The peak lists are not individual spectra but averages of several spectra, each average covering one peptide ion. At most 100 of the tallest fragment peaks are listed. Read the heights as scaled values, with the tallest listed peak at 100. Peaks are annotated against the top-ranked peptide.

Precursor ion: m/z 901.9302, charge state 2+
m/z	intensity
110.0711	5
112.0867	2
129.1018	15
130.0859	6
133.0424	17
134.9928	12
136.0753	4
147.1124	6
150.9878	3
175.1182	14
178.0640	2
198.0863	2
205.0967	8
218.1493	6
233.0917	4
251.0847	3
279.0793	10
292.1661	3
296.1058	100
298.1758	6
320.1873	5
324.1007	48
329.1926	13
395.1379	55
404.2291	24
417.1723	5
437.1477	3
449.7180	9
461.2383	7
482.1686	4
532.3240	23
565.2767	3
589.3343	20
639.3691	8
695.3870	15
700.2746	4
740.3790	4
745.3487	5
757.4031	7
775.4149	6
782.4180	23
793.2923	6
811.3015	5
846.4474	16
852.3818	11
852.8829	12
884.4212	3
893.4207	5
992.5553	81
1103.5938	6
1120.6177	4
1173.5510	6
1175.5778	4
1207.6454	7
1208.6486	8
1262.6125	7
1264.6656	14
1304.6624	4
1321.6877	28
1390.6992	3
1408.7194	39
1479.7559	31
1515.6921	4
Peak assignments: a2 296.1058, y8 992.5553, b3 395.1379, b2 324.1007, y13 1408.7194, y14 1479.7559, y12 1321.6877, y3 404.2291, y4 532.3240, y6 782.4180, int(PLSYK) 589.3343, a1 133.0424, y5 695.3870, y1-H2O 129.1018, y11 1264.6656, y10 isotope 1208.6486, int(PLSY) 461.2383, y10 1207.6454, y9-NH3 1103.5938, y1 147.1124, int(PLS) 298.1758, y2 218.1493, int(PLSYKW) 775.4149, y1-NH3 130.0859, b8-H2O 793.2923, p-NH3++ 893.4207, b8 811.3015, y14++ 740.3790, imm(Y) 136.0753, y9 1120.6177, y12-NH3 1304.6624, b4 482.1686, int(YK) 292.1661, y13-H2O 1390.6992, int(SYKW) 565.2767
Leading candidate: C(+57.02)YASGGSQPLSYKWAK (prob. 99%)
Modified residues: carbamidomethylation on C1
Calculated mass: 1801.8458 Da
Explained intensity: 77%

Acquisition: Species of origin: Homo sapiens. Fragmentation method: HCD.